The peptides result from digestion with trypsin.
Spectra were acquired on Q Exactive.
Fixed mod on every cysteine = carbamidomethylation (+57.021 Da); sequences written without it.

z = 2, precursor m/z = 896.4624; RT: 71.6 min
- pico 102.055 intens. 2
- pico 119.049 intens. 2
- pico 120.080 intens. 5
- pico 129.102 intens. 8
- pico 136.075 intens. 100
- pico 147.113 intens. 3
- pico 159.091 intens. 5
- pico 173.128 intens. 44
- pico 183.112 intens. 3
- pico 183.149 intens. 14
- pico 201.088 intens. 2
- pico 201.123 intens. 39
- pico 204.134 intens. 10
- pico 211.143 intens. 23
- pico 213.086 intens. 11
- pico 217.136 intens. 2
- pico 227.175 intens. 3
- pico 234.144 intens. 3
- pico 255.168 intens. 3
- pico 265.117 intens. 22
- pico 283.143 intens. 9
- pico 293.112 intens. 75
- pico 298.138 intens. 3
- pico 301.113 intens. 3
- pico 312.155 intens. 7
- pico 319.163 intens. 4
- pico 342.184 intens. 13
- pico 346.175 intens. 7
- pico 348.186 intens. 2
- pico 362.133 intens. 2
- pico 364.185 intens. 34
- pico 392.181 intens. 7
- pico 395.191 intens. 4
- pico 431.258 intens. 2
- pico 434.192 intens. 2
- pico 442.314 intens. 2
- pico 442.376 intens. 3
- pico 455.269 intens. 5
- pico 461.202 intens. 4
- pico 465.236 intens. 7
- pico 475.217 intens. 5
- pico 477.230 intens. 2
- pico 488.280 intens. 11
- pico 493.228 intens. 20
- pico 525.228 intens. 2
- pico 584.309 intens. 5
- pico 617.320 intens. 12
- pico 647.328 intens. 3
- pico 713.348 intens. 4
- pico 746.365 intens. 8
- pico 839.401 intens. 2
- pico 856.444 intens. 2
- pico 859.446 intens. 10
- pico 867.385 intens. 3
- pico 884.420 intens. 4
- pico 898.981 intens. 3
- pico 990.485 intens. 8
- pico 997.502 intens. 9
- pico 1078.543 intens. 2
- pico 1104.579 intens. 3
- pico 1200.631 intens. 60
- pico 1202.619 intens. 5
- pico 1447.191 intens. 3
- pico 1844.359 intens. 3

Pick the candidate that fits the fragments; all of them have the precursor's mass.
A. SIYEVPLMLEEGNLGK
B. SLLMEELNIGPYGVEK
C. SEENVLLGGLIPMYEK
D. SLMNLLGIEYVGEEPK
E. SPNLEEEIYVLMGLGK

Result: A, SIYEVPLMLEEGNLGK.

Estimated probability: 99%
Fragment assignments:
immonium E 102.055
y1-18 129.102
immonium Y 136.075
y1 147.113
a2 173.128
b2-18 183.112
internal PL-28 183.149
b2 201.123
y2 204.134
internal PL 211.143
internal YE-28 265.117
internal YE 293.112
internal EGN 301.113
internal PLM 342.184
b3-18 346.175
b3 364.185
internal YEV 392.181
y4 431.258
internal PLML 455.269
a4 465.236
b4-18 475.217
y5 488.280
b4 493.228
internal PLMLE 584.309
y6 617.320
internal PLMLEE 713.348
y7 746.365
y8 859.446
y9 990.485
y11 1200.631